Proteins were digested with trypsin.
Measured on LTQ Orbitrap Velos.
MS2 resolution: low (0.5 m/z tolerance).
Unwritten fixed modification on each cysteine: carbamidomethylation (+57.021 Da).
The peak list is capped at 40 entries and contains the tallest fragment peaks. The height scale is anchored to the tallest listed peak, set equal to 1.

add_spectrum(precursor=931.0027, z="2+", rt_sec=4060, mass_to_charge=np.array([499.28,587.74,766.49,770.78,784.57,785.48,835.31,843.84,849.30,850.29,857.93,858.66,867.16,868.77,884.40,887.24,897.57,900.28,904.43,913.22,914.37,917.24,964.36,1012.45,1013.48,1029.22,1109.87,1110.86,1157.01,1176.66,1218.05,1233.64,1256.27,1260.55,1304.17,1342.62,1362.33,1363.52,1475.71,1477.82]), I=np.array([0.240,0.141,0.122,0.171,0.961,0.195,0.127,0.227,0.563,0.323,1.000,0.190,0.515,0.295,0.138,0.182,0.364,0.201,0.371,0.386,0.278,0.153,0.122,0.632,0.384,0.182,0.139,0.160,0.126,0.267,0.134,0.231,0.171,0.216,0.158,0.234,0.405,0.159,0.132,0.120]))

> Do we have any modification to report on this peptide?
No, there is none to report.

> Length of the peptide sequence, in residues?
16 amino acid residues.

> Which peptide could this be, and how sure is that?
LRNDSVIVDTFHGLFK
Assignment confidence: near certain

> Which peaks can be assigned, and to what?
b4 at 499.28, b14++ at 784.57, y7 at 849.30, y7 isotope at 850.29, b15++ at 857.93, b8 at 897.57, y8 at 964.36, b9 at 1012.45, b9 isotope at 1013.48, y10 at 1176.66, b11 at 1260.55, y12 at 1362.33, y12 isotope at 1363.52, y13 at 1477.82

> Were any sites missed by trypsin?
The enzyme failed to cut after R2, giving a count of 1.

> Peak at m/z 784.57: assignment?
mz=784.57; ion=b14++; description=the first 14 residues (LRNDSVIVDTFHGL), charge 2+

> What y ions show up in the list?
y7, y8, y10, y12 and y13.

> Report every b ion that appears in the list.
b4, b8, b9, b11, b14 and b15.